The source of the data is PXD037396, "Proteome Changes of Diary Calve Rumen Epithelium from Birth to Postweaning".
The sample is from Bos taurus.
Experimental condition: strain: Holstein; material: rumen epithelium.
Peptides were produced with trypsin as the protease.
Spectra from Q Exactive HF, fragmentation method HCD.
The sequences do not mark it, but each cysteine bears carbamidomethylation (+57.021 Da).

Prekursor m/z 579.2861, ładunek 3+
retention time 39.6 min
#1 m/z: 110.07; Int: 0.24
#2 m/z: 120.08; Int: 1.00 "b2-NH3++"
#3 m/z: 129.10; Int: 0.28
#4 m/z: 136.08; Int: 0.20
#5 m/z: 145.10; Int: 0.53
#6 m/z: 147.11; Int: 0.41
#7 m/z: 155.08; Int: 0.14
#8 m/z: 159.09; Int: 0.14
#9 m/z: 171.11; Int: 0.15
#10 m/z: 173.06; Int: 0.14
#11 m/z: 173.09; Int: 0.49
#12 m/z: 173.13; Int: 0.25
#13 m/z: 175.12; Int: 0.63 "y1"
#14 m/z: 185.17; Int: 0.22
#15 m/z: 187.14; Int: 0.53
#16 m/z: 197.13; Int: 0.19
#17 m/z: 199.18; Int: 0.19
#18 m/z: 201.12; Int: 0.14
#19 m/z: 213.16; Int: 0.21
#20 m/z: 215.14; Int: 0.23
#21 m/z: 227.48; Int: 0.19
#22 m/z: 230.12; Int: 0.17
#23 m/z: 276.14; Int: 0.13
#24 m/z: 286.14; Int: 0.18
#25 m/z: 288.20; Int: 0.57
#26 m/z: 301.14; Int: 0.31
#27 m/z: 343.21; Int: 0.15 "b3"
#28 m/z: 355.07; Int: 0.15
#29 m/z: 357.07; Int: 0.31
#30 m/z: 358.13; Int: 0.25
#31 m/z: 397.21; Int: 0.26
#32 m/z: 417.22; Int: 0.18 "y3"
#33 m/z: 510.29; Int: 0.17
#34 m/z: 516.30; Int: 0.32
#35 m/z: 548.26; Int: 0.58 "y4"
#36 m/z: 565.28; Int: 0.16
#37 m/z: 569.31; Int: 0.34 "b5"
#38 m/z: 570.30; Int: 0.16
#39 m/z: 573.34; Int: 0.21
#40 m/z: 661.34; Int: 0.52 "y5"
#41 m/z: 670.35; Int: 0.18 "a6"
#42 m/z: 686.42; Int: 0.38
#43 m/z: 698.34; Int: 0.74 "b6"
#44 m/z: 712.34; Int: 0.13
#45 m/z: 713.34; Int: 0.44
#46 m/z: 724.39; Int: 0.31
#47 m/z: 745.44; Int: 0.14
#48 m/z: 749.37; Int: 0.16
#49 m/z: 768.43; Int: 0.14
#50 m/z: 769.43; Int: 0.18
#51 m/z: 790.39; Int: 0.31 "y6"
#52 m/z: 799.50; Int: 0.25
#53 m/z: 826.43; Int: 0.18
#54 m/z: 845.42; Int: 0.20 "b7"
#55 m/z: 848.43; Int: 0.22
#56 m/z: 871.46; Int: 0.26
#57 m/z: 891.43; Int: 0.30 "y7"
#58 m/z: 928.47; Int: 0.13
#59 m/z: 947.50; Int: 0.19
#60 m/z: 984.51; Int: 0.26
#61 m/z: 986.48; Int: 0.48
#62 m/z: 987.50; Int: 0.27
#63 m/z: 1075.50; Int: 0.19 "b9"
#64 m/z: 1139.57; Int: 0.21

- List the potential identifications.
  * RVSPEEFTEIMNQR	99%

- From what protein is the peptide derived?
  Hydroxymethylglutaryl-CoA synthase, mitochondrial (HMGCS2, Q2KIE6), residues 454 to 467.

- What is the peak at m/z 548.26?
  Ion y4 is the peak at m/z 548.26: the last 4 residues (MNQR), charge 1+.